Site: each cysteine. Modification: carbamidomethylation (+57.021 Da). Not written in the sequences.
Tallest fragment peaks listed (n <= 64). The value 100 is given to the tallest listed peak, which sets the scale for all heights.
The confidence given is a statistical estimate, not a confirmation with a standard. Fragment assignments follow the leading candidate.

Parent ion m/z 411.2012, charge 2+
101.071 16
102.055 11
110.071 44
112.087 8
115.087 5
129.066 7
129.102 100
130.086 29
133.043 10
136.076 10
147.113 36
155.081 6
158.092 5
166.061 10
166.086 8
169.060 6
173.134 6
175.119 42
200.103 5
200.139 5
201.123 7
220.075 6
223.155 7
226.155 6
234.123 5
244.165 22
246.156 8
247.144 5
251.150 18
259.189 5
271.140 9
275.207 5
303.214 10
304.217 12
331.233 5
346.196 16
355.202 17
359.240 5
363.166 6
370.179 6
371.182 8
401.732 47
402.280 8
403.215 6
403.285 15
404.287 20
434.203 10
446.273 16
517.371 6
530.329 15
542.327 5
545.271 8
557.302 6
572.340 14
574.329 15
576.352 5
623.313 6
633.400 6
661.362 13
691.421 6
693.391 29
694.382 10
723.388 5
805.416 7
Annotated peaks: y1 (175.119), y2 (246.156), y3 (359.240), y4 (446.273), y5 (574.329), y6 (661.362), y1-NH3 (158.092), y5-NH3 (557.302), a1 (133.043), a2 (220.075), immonium Q (101.071), immonium R-NH3 (112.087)
Call: CSQSLAR 99%
Modifications: only the fixed ones | Formula: C31H56N12O12S | Calculated mass: 820.3861 Da | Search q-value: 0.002 | Species: Homo sapiens | Order not shown by the fragments: none

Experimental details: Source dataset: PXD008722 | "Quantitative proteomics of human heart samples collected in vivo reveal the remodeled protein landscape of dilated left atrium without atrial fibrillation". The sample was taken from Homo sapiens. Sample conditions: material: right atrium biopsy; clinical group: mitral valve regurgitation; fraction: 8. Proteolysis: trypsin. Instrument = Q Exactive; fragmentation = HCD.